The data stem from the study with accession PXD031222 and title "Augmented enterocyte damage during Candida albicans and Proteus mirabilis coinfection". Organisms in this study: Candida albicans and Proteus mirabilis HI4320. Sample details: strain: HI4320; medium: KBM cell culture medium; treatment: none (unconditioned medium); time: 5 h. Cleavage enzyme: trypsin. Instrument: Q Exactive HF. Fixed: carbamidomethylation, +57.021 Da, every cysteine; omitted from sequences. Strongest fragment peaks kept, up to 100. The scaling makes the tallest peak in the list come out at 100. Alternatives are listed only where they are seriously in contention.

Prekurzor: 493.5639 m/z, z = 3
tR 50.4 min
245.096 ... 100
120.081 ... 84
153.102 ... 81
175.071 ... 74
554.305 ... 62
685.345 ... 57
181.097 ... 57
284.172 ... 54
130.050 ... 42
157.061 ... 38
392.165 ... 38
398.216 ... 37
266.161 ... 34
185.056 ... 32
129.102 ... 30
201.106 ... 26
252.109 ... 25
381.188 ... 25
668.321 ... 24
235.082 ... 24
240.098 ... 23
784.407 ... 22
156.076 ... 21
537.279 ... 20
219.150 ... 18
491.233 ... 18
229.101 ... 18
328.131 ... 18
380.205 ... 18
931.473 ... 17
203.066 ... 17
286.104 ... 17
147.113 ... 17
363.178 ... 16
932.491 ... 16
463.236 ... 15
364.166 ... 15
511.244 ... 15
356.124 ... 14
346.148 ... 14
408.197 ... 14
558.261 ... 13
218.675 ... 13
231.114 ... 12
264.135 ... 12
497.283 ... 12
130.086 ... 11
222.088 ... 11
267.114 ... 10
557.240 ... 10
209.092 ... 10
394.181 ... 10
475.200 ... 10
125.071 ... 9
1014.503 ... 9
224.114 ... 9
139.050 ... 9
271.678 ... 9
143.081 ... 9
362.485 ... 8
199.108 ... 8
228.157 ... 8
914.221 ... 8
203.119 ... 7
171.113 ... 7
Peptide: DSTPM(ox)FVMGVNHK (0.99)
Chemical formula: C63H99N17O20S2 | Calculated monoisotopic mass: 1477.6694 Da | Bond coverage: 9 of 12 | Protein match: Glyceraldehyde-3-phosphate dehydrogenase (gapA, B4EXT7) | Taxon: Proteus mirabilis | Precursor neutral mass: 1477.670 Da | Order taken from the database: D1-S2, T3-M5
Marked peaks:
147.11 y1
284.17 y2
398.22 y3
497.28 y4
554.31 y5
685.35 y6
784.41 y7
931.47 y8
203.07 b2
129.10 y1-H2O
130.09 y1-NH3
266.16 y2-H2O
380.21 y3-H2O
381.19 y3-NH3
537.28 y5-NH3
668.32 y6-NH3
185.06 b2-H2O
286.10 b3-H2O
175.07 a2
392.17 int PM(ox)F
394.18 int M(ox)FV
408.20 int GVNH
491.23 int PM(ox)FV
120.08 immonium F